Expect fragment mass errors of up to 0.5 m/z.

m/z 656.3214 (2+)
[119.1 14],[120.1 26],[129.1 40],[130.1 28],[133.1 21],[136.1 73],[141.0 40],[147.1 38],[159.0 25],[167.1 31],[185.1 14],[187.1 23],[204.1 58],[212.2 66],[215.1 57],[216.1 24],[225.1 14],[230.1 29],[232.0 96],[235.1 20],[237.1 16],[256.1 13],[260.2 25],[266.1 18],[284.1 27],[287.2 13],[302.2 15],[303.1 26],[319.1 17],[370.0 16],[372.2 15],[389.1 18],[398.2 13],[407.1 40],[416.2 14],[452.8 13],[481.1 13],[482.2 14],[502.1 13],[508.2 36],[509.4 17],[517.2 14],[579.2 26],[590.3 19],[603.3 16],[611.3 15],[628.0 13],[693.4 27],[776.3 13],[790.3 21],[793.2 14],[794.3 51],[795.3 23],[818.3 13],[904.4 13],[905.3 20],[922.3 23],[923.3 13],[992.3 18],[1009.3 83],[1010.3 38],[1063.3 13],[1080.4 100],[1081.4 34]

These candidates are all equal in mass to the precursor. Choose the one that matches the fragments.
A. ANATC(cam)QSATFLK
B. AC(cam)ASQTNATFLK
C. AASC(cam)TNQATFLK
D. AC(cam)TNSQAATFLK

AC(cam)ASQTNATFLK, option B.

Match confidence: very strong, 99%
Marked peaks: y1 at 147.1, y2 at 260.2, y3 at 407.1, y4 at 508.2, y5 at 579.2, y6 at 693.4, y7 at 794.3, y8 at 922.3, y9 at 1009.3, y10 at 1080.4, b2 at 232.0, b3 at 303.1, b9 at 905.3, y1-H2O at 129.1, y8-H2O at 904.4, b4-H2O at 372.2, a2 at 204.1, y7-H2O or a8 at 776.3, Imm-F at 120.1, y7 13C at 795.3, y8 13C at 923.3, y9 13C at 1010.3, y10 13C at 1081.4